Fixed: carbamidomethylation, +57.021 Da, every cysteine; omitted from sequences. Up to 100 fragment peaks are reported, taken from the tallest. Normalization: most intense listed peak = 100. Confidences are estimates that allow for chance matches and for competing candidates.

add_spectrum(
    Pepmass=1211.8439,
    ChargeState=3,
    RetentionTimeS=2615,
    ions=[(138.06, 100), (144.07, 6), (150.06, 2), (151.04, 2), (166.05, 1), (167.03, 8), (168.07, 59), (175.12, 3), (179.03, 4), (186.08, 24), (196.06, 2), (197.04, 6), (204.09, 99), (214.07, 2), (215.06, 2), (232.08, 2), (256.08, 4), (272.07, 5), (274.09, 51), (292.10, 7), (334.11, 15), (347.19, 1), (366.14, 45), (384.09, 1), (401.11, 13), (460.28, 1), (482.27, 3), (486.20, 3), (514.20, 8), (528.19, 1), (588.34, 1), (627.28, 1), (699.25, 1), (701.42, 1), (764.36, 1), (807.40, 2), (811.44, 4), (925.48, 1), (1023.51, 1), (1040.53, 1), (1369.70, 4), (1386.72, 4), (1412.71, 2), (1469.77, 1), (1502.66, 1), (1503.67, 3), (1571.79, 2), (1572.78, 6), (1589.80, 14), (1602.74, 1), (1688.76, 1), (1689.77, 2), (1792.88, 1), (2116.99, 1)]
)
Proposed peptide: QELN(HexNAc5Hex4NeuAc2)NSLQLAEK isolated at M+1, probability 90%
PTMs: an N-glycan of composition HexNAc5Hex4NeuAc2 on N4
Elemental formula: C144H238N24O83
Theoretical neutral mass: 3631.5141 Da
Matched intensity: 78%
Bond coverage: 4 of 11
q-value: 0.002
Order taken from the database: Q1-S6, A10-K12
Marked peaks: ox HexNAc fragment = 138.06; ox HexNAc fragment = 144.07; ox HexNAc-2H2O = 168.07; ox HexNAc-H2O = 186.08; ox HexNAc = 204.09; ox NeuAc-H2O = 274.09; ox NeuAc = 292.10; y3 = 347.19; ox HexHexNAc = 366.14; y4 = 460.28; ox Hex2HexNAc = 528.19; y5 = 588.34; y6 = 701.42; b9-NH3 = 1023.51; b9 = 1040.53; Y0 = 1386.72; Y1 = 1589.80; Y2 = 1792.88; Y4 = 2116.99

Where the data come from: Source organism: Equus caballus. Digestion: trypsin. Instrument | Q Exactive.